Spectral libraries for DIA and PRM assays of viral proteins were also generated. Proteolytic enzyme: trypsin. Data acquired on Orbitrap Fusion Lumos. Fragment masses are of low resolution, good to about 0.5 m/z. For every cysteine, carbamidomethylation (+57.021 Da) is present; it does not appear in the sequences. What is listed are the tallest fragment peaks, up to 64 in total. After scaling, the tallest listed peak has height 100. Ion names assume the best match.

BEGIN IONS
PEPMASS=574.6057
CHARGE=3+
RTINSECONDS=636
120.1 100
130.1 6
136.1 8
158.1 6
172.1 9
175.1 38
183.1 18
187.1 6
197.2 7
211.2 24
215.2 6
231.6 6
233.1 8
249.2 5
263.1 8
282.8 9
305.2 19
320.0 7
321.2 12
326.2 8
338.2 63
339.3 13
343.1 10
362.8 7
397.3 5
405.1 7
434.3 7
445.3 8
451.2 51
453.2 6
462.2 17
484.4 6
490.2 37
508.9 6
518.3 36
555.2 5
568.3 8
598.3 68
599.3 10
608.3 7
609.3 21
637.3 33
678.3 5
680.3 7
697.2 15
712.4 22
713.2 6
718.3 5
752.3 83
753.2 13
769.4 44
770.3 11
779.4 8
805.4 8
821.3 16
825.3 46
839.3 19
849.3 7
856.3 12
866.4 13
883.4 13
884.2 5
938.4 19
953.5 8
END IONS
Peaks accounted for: 175.1 y1 +R, 338.2 y2 +Y, 451.2 y3 +L, 598.3 y4 +F, 712.4 y5 +N, 769.4 y6 +G, 883.4 y7 +N, 343.1 b3 +GRE, 172.1 b3^2+, 490.2 b4 +F, 637.3 b5 +F, 752.3 b6 +D, 839.3 b7 +S, 158.1 y1-NH3, 321.2 y2-NH3, 866.4 y7-NH3, 197.2 b2-NH3, 326.2 b3-NH3, 462.2 a4, 609.3 a5, 120.1 F immonium, 136.1 Y immonium, 599.3 y4 M+1, 713.2 y5 M+1, 753.2 b6 M+1, 770.3 y6 M+1, 884.2 y7 M+1
Putative peptide: GREFFDSNGNFLYR (prob. 0.99)
Modifications: none; Elemental formula: C78H108N22O23; Theoretical neutral mass: 1720.7958 Da; Precursor error: -0.3 ppm; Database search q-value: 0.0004; Precursor neutral mass: 1720.795 Da; Residues whose order the peaks leave open: G1-E3